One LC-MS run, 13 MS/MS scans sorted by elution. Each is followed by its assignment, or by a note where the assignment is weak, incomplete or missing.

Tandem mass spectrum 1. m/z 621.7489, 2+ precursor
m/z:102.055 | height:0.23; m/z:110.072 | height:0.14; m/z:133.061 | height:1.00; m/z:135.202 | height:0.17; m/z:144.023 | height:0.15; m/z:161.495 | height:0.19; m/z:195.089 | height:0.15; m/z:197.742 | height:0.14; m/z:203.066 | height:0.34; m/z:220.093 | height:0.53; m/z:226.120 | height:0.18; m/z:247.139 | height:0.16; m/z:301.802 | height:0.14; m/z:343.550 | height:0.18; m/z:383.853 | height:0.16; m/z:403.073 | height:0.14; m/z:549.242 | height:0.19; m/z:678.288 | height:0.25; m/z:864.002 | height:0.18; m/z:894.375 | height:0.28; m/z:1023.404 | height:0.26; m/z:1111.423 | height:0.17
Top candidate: GHPQEESEESN (almost certain, 99%)
Calculated monoisotopic mass: 1241.4796 Da
Explained intensity: 61%
Assigned peaks:
mz,ion
133.061,y1+
220.093,y2+
195.089,b2+
549.242,b5+
678.288,b6+
1023.404,b9+
203.066,y2-NH3+
226.120,PQ internal
102.055,immonium E
110.072,immonium H

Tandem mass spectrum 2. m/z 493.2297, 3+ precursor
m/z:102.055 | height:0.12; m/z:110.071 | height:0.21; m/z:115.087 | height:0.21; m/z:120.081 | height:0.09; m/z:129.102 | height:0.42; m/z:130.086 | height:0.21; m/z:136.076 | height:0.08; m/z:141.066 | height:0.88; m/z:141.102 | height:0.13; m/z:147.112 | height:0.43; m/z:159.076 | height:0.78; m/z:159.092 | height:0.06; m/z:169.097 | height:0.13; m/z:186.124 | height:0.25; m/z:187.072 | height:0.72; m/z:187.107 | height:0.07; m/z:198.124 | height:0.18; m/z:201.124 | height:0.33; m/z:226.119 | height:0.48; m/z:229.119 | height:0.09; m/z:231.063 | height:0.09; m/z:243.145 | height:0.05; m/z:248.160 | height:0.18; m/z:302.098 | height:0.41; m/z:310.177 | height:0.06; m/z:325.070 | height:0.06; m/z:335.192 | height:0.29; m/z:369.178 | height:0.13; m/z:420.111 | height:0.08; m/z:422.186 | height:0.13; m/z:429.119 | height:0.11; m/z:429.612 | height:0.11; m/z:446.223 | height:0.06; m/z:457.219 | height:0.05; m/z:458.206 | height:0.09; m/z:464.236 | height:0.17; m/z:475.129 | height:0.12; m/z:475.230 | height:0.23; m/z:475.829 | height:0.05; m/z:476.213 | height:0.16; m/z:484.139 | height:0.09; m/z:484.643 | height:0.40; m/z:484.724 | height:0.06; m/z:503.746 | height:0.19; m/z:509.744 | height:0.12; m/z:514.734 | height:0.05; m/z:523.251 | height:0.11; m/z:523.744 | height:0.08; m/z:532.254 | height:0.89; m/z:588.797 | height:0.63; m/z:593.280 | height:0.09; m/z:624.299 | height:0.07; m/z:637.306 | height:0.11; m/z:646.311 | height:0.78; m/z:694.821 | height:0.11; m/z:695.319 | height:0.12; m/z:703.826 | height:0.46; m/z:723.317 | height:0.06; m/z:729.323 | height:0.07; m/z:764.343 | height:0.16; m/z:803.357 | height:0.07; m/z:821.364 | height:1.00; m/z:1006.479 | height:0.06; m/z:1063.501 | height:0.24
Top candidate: ADDLGK[+57.0215]GGNEESTK (more likely than not, 75%); or none of these (less likely, 25%)
Assigned peaks:
mz,ion
147.112,y1+
248.160,y2+
335.192,y3+
464.236,y4+
593.280,y5+
764.343,y7+
821.364,y8+
1006.479,y9+
503.746,y9++
1063.501,y10+
532.254,y10++
588.797,y11++
646.311,y12++
703.826,y13++
187.072,b2+
302.098,b3+
129.102,y1-H2O+
130.086,y1-NH3+
446.223,y4-H2O+
803.357,y8-H2O+
523.251,y10-H2O++
523.744,y10-NH3++
637.306,y12-H2O++
694.821,y13-H2O++
159.076,a2+
201.124,DL-CO internal
229.119,DL internal
231.063,DD internal
243.145,GK[+57.0215] internal
102.055,immonium E
695.319,y13-H2O++ 13C

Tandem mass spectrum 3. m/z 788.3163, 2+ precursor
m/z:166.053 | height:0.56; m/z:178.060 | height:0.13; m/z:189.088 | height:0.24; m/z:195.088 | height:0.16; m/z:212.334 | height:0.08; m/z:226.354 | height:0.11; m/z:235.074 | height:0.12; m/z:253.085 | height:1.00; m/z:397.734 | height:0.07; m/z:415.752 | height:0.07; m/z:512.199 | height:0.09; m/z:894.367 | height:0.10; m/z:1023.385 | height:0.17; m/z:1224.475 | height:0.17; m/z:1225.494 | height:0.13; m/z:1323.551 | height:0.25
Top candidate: GHPQEESEESNVSM[+15.9949] (highly likely, 90%)
Calculated monoisotopic mass: 1574.6155 Da
Explained intensity: 83%
Assigned peaks:
mz,ion
166.053,y1+
253.085,y2+
195.088,b2+
894.367,b8+
1023.385,b9+
512.199,b9++
1224.475,b11+
1323.551,b12+
189.088,y2-CH4SO+
235.074,y2-H2O+

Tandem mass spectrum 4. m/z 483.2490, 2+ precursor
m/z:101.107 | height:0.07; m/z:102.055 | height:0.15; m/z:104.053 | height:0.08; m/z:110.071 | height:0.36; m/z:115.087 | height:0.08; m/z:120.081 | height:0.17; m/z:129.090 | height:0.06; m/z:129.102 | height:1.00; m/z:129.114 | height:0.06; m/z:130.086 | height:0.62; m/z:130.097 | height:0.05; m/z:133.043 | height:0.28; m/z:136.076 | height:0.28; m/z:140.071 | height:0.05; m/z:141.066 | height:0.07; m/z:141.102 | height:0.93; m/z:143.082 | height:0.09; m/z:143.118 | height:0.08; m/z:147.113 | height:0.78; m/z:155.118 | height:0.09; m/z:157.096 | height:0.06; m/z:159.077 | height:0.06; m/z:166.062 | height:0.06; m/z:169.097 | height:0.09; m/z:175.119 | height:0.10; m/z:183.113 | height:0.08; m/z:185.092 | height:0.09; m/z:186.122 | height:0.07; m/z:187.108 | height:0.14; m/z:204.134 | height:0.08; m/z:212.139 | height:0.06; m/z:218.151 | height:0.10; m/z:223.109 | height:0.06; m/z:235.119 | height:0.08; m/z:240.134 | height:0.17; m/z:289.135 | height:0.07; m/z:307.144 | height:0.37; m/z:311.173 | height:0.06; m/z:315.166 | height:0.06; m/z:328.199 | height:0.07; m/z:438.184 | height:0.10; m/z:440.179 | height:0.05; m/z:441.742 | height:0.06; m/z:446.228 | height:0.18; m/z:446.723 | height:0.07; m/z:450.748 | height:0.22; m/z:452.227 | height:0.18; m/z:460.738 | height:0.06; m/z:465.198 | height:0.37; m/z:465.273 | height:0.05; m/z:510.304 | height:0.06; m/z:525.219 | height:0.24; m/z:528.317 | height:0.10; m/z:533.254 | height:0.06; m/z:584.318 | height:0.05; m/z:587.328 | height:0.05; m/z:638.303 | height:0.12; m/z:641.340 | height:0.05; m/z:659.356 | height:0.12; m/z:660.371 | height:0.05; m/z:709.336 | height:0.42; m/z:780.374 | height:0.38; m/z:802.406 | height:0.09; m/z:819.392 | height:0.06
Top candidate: K[+57.0215]AALSMC[+57.0215]K (more likely than not, 70%); or [+57.0215]-KAALSMC[+57.0215]K (less likely, 15%)
Assigned peaks for the leading candidate:
mz,ion
147.113,y1+
307.144,y2+
438.184,y3+
525.219,y4+
638.303,y5+
709.336,y6+
780.374,y7+
328.199,b3+
528.317,b5+
659.356,b6+
819.392,b7+
129.102,y1-H2O+
130.086,y1-NH3+
289.135,y2-H2O+
240.134,b2-NH3+
311.173,b3-NH3+
212.139,b4-H2O++
510.304,b5-H2O+
641.340,b6-H2O+
101.107,immonium K
104.053,immonium M
133.043,immonium C(cam)

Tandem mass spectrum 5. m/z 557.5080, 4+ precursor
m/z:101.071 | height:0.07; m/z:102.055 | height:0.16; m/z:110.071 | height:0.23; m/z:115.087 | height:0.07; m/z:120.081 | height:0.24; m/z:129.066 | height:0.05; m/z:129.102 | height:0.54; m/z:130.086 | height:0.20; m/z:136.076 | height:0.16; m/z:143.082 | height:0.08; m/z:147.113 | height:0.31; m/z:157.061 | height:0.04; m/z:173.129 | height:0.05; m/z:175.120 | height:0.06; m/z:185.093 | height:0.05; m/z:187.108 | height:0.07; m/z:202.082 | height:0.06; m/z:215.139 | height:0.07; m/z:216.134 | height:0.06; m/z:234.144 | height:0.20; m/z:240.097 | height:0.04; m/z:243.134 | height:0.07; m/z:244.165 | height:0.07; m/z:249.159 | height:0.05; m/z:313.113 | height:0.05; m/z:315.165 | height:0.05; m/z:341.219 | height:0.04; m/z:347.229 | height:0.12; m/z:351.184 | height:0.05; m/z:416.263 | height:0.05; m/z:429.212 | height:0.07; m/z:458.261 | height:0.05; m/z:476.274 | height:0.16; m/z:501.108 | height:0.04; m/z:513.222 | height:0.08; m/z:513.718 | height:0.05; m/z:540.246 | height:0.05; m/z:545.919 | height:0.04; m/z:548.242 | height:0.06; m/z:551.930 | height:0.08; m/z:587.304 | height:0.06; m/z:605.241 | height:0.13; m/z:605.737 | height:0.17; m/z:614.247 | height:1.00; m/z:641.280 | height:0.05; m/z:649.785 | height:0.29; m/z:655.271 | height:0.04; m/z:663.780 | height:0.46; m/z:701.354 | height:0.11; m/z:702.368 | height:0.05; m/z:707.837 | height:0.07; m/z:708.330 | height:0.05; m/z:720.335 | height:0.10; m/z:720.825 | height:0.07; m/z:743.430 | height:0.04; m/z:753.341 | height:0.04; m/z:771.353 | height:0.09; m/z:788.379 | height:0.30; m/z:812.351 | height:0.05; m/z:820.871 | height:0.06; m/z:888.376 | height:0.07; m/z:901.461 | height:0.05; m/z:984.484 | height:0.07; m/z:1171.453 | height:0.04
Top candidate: KANDESNEHSDVID[-18.0106]SQELSK (about even, 60%); or KANDESNEHSDVIDS[-18.0106]QELSK (less likely, 30%)
Assigned peaks for the leading candidate:
mz,ion
147.113,y1+
234.144,y2+
347.229,y3+
476.274,y4+
788.379,y7+
901.461,y8+
429.212,b4+
888.376,b8+
513.222,b9++
614.247,b11++
663.780,b12++
720.335,b13++
812.351,b15++
129.102,y1-H2O+
130.086,y1-NH3+
216.134,y2-H2O+
458.261,y4-H2O+
587.304,y5-NH3+
771.353,y7-NH3+
540.246,b5-H2O+
605.241,b11-H2O++
605.737,b11-NH3++
655.271,b12-NH3++
202.082,SN internal
215.139,EL-CO internal
243.134,EL internal
313.113,D[-18.0106]SQ internal
101.071,immonium Q
102.055,immonium E
110.071,immonium H

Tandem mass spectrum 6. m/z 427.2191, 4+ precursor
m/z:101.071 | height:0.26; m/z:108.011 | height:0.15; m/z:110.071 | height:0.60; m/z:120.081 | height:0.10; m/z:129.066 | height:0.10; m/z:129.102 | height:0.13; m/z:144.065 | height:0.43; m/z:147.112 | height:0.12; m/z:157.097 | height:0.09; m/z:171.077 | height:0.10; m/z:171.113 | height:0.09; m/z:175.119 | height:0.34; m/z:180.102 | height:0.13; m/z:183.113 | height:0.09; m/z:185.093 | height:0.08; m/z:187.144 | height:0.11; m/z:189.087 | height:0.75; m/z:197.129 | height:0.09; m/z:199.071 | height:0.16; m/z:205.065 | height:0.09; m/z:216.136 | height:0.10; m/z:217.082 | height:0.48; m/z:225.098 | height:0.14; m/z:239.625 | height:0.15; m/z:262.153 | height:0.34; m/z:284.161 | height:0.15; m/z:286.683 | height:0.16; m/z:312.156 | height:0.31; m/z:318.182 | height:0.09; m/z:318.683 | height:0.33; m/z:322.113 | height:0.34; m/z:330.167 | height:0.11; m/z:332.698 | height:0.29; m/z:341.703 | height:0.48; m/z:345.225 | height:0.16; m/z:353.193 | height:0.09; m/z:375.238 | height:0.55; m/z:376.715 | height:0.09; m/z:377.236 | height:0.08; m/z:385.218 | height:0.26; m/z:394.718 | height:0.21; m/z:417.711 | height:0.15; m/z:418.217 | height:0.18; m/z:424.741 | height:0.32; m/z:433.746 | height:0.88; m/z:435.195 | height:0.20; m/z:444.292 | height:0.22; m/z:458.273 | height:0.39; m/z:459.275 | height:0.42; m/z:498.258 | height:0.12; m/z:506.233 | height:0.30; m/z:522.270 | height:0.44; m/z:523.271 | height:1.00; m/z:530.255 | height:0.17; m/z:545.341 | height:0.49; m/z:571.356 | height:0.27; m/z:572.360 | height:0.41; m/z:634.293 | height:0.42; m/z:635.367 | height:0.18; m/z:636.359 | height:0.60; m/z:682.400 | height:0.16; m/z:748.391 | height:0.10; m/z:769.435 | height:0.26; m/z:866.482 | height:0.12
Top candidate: DC[+57.0215]H[+15.9949]LAQVPSHTVVAR (less likely, 35%); or none of these (more likely than not, 65%)
Assigned peaks:
mz,ion
175.119,y1+
345.225,y3+
444.292,y4+
545.341,y5+
682.400,y6+
341.703,y6++
769.435,y7+
385.218,y7++
866.482,y8+
433.746,y8++
332.698,y6-H2O++
424.741,y8-H2O++
284.161,VPS internal
522.270,PSHTV internal
101.071,immonium Q
110.071,immonium H

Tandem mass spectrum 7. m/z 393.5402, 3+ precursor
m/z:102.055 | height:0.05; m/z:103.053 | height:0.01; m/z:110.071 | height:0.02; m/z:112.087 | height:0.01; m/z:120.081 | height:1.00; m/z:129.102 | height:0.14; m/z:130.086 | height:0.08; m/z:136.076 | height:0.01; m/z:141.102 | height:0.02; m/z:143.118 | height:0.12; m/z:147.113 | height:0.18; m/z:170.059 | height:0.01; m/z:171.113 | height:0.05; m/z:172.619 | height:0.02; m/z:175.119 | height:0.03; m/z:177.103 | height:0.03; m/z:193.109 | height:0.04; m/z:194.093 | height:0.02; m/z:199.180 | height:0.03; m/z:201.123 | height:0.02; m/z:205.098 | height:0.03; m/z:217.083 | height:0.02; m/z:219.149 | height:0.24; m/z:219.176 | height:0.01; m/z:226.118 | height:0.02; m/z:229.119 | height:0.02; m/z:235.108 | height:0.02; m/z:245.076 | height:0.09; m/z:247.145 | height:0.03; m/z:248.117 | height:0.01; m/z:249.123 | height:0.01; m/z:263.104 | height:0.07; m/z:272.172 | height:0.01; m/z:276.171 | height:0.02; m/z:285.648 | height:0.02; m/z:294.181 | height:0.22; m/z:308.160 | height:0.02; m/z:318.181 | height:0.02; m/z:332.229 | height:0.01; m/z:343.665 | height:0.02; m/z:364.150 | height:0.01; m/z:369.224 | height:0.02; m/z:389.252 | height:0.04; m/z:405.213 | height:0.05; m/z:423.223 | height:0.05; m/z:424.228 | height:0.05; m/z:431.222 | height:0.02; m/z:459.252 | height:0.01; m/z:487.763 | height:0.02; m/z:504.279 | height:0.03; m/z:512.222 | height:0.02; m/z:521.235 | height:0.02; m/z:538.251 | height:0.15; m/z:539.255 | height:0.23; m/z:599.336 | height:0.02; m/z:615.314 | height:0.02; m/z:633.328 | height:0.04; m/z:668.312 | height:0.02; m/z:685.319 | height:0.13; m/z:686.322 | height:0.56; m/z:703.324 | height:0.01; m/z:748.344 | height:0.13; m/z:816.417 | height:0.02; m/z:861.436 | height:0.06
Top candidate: FGLLDEDGK[+57.0215]K (more likely than not, 75%); or none of these (less likely, 25%)
Assigned peaks:
mz,ion
147.113,y1+
332.229,y2+
389.252,y3+
504.279,y4+
633.328,y5+
748.344,y6+
861.436,y7+
431.222,y7++
487.763,y8++
205.098,b2+
318.181,b3+
129.102,y1-H2O+
130.086,y1-NH3+
615.314,y5-H2O+
308.160,y5-H2O++
177.103,a2+
102.055,immonium E
120.081,immonium F

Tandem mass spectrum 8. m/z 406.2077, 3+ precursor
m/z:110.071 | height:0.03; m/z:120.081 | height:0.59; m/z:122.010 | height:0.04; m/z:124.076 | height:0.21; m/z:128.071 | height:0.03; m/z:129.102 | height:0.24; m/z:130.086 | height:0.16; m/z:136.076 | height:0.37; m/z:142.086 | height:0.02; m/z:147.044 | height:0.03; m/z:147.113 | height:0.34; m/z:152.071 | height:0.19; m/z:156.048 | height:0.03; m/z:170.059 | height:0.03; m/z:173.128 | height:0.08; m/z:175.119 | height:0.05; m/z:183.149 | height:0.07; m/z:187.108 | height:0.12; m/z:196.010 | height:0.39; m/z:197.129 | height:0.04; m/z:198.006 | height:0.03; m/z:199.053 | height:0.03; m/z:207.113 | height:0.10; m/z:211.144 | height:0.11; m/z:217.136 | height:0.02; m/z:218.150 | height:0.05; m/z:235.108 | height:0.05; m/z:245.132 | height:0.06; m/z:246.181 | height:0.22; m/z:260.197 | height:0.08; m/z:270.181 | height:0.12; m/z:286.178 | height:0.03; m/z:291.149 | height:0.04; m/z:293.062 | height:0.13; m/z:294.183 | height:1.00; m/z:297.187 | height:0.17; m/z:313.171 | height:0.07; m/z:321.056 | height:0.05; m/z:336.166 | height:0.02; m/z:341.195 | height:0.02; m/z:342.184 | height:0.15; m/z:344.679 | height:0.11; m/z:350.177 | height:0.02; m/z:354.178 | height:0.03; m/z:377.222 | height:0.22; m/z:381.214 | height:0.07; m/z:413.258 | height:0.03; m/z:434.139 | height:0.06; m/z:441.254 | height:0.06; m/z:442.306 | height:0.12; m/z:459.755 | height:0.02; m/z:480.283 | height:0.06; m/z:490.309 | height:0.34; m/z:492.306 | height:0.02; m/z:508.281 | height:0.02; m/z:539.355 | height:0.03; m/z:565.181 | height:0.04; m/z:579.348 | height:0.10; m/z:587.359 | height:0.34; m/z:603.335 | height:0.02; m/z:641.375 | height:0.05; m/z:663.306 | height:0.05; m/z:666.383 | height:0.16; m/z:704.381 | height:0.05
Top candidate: YYK[+58.0055]TIDDLK (about even, 40%); or none of these (about even, 60%)
Assigned peaks:
mz,ion
147.113,y1+
260.197,y2+
603.335,y5+
704.381,y6+
129.102,y1-H2O+
130.086,y1-NH3+
136.076,immonium Y

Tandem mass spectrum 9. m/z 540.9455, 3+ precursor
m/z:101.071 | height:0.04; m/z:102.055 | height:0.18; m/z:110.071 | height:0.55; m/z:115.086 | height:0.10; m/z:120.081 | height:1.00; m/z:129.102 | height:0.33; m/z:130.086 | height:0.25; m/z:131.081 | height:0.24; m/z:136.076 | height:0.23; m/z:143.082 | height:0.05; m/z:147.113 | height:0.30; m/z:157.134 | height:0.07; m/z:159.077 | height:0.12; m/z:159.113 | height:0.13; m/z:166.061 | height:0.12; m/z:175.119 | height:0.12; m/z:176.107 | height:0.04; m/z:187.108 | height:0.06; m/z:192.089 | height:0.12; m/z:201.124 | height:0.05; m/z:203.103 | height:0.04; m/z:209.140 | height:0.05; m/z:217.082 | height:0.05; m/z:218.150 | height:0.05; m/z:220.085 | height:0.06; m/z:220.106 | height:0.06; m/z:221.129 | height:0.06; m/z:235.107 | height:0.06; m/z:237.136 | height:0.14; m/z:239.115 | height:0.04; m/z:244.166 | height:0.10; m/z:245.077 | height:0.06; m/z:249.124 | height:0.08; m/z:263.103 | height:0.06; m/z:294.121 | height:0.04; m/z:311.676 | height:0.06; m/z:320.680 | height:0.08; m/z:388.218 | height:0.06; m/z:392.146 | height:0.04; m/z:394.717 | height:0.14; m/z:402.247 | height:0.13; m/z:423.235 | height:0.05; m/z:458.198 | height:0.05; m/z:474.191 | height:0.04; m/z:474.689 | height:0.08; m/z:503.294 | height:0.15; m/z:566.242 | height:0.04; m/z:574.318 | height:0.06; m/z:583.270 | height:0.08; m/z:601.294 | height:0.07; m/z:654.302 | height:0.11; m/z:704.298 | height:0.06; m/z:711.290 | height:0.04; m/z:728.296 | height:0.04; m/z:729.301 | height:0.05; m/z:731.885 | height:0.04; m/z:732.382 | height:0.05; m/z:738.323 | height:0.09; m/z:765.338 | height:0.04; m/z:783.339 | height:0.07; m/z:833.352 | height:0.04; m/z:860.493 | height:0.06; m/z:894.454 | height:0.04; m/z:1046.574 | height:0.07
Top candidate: SASDLTWDNLK[+58.0055]GKK (less likely, 20%); or SASDLTWDNLKGK[+58.0055]K (less likely, 20%); or none of these (about even, 60%)
Assigned peaks for the leading candidate:
mz,ion
147.113,y1+
860.493,y7+
1046.574,y8+
574.318,y9++
731.885,y12++
159.077,b2+
129.102,y1-H2O+
130.086,y1-NH3+
131.081,a2+
732.382,y12++ 13C

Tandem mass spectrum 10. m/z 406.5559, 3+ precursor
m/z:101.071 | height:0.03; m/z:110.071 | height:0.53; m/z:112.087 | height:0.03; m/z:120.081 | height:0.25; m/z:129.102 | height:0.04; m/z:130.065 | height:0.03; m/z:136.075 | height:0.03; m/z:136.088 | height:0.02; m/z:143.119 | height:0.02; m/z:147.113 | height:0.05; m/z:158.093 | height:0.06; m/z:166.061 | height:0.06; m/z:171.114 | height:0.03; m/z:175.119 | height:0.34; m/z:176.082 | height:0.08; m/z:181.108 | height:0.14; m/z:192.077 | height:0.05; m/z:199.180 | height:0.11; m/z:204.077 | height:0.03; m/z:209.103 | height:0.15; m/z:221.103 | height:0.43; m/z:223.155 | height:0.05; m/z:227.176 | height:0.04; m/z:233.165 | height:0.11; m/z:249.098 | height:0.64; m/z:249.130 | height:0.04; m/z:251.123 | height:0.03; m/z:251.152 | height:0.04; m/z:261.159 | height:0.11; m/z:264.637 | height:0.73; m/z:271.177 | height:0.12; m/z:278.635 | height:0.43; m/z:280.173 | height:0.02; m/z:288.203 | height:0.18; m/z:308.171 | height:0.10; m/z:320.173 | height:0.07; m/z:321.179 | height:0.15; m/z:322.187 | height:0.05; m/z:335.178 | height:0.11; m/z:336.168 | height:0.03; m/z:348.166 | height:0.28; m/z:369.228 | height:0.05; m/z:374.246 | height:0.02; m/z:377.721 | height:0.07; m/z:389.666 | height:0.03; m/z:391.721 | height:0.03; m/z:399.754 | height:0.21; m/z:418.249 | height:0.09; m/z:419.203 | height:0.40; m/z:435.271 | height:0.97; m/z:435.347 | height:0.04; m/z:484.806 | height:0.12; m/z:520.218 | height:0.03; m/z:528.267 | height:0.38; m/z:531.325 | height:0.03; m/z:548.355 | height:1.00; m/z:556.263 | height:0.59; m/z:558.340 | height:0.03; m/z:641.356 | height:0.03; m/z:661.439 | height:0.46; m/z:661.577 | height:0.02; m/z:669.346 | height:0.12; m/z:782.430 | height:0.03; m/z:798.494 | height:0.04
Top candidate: RDFHINLFR (almost certain, 99%)
Calculated monoisotopic mass: 1216.6465 Da
Explained intensity: 42%
Assigned peaks:
mz,ion
175.119,y1+
322.187,y2+
435.271,y3+
419.203,b3+
556.263,b4+
278.635,b4++
669.346,b5+
335.178,b5++
158.093,y1-NH3+
418.249,y3-NH3+
782.430,y6-NH3+
391.721,y6-NH3++
528.267,a4+
641.356,a5+
110.071,immonium H
112.087,immonium R-NH3
120.081,immonium F

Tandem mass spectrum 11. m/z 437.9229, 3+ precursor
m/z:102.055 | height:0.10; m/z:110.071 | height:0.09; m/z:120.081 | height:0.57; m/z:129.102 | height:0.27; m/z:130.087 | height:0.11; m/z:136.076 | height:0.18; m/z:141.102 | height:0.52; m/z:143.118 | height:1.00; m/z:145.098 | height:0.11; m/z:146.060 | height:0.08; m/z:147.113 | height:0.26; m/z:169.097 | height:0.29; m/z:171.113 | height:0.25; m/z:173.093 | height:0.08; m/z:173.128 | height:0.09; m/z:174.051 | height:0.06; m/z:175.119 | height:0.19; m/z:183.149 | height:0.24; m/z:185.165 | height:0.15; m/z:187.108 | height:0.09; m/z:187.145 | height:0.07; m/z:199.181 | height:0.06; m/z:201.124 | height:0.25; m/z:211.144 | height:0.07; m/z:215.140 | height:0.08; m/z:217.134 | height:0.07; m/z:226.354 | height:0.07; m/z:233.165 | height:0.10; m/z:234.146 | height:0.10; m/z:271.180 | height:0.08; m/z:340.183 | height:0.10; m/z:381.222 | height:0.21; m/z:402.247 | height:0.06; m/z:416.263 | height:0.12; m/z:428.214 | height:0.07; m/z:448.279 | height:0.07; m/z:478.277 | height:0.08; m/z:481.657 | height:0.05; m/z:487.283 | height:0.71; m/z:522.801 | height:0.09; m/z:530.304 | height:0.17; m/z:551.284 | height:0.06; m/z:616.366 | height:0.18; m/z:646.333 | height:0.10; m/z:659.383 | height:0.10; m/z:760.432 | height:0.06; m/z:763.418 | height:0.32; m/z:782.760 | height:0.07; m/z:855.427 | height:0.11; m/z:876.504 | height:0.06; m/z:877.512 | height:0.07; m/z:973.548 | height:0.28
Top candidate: GLPAPIEK[+58.0055]TISK (more likely than not, 75%); or none of these (less likely, 25%)
Assigned peaks:
mz,ion
147.113,y1+
234.146,y2+
448.279,y4+
763.418,y6+
876.504,y7+
487.283,y8++
522.801,y9++
381.222,y10+++
171.113,b2+
129.102,y1-H2O+
130.087,y1-NH3+
616.366,y5-H2O+
478.277,y8-H2O++
143.118,a2+
102.055,immonium E
877.512,y7+ 13C

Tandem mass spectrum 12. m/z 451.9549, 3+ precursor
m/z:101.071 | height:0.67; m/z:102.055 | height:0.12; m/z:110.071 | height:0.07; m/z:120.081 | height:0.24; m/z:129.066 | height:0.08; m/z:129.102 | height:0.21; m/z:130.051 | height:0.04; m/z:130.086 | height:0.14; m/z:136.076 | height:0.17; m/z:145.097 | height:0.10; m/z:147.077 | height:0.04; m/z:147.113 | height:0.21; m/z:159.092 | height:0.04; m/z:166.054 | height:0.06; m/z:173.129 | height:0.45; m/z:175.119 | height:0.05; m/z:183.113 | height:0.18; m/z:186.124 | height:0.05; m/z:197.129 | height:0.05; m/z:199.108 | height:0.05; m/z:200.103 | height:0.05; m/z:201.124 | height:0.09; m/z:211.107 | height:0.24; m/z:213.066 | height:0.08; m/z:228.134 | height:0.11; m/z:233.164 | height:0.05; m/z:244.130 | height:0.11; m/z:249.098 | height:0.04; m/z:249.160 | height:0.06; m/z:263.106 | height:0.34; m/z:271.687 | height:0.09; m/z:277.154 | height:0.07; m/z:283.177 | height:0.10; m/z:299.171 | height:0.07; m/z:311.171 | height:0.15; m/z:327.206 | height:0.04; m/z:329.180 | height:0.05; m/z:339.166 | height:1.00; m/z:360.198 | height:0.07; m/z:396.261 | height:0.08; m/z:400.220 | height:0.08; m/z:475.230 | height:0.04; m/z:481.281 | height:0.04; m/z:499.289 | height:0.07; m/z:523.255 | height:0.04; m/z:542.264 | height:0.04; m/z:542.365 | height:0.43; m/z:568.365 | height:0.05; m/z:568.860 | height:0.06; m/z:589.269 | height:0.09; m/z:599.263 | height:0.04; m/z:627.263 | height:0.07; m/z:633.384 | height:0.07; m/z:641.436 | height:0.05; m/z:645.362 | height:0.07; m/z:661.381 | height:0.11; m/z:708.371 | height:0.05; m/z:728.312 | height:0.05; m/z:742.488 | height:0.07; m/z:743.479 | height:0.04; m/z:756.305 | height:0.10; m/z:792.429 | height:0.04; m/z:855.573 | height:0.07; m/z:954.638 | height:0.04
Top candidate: TVQAVLTVPK[+57.0215]LK (more likely than not, 70%); or none of these (less likely, 30%)
Assigned peaks:
mz,ion
147.113,y1+
542.365,y4+
271.687,y4++
641.436,y5+
742.488,y6+
855.573,y7+
954.638,y8+
201.124,b2+
329.180,b3+
400.220,b4+
499.289,b5+
129.102,y1-H2O+
130.086,y1-NH3+
568.365,y10-H2O++
568.860,y10-NH3++
183.113,b2-H2O+
311.171,b3-H2O+
481.281,b5-H2O+
173.129,a2+
299.171,VQA internal
396.261,PK[+57.0215]L internal
101.071,immonium Q

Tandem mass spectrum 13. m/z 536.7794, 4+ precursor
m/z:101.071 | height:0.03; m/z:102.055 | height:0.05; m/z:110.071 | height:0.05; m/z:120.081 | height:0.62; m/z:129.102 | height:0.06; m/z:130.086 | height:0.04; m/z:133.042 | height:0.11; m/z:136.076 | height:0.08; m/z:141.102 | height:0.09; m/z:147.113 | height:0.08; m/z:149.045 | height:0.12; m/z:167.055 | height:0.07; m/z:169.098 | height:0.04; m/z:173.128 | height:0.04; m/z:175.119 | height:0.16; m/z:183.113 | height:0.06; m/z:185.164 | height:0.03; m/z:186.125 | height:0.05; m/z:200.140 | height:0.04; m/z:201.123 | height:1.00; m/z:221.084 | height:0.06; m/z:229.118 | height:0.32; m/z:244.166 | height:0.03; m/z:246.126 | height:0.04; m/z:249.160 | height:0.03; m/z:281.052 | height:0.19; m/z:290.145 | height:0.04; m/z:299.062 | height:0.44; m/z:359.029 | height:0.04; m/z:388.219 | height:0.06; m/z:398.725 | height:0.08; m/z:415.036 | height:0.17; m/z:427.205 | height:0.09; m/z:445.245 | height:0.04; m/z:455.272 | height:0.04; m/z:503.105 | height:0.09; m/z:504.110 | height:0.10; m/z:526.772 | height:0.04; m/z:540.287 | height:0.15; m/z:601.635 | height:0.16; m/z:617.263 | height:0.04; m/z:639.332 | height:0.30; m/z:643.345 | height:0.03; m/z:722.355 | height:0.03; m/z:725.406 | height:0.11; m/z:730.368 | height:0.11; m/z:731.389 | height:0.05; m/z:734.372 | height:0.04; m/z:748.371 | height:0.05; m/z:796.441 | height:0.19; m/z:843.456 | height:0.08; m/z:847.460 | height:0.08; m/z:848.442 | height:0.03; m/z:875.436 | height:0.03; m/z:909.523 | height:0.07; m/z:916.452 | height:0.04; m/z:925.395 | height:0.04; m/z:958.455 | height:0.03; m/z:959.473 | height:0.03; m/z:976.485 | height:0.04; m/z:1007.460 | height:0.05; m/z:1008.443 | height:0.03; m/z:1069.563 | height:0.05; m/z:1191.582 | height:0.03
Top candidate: DLLFRDDTVC[+57.0215]LAK[+57.0215]LHDR (highly likely, 90%)
Calculated monoisotopic mass: 2143.0844 Da
Explained intensity: 56%
Assigned peaks:
mz,ion
175.119,y1+
290.145,y2+
427.205,y3+
540.287,y4+
725.406,y5+
796.441,y6+
398.725,y6++
909.523,y7+
455.272,y7++
1069.563,y8+
601.635,y14+++
639.332,y15+++
229.118,b2+
875.436,b7+
976.485,b8+
526.772,y8-NH3++
958.455,b8-H2O+
201.123,a2+
110.071,immonium H
120.081,immonium F
133.042,immonium C(cam)

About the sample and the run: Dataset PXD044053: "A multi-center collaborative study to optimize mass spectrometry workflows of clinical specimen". Source species: Homo sapiens. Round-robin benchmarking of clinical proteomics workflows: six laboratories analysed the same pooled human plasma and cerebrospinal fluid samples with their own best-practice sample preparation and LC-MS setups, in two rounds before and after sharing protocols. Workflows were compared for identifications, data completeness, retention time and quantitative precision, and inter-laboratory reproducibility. Peptides were produced with trypsin as the protease. MS/MS fragmentation: HCD.